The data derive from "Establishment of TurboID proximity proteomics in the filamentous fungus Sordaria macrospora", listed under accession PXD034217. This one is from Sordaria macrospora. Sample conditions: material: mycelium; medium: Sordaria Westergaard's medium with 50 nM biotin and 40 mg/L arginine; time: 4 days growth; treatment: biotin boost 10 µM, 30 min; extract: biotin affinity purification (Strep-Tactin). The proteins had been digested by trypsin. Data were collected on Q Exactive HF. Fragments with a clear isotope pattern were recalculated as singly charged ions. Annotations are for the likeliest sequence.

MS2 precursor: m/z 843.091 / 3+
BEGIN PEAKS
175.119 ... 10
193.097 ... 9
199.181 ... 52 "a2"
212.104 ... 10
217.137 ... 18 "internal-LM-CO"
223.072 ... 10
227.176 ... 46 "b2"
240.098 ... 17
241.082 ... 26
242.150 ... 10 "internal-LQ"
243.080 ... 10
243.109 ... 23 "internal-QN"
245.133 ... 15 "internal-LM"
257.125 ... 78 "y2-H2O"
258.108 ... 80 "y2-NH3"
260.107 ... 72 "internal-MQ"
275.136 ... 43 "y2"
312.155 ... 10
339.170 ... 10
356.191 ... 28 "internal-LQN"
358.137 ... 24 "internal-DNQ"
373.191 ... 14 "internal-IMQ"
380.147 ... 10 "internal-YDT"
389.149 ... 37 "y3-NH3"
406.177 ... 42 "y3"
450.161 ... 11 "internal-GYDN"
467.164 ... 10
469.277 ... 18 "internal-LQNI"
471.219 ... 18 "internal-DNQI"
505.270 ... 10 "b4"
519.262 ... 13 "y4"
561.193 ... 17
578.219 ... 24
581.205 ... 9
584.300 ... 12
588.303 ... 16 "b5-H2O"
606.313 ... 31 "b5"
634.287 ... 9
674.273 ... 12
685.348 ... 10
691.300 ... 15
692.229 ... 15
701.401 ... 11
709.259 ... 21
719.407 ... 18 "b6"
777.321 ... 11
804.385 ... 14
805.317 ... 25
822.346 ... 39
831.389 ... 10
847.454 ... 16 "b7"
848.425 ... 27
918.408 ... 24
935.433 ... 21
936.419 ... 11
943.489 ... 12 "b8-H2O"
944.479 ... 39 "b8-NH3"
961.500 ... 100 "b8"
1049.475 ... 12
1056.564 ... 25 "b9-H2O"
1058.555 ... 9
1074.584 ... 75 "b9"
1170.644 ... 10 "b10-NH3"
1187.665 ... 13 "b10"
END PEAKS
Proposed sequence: LLYDTLQNILMGYDNQIIMQQ - high
Mods: none
Calculated mass: 2526.2498 Da
Bonds covered: 11 of 20
From protein: Biotin carboxylase (SMACR_09567, A0A8S8ZG96)
Measured neutral mass: 2526.251 Da
Residues whose order the peaks leave open: Y3-D4, M11-I17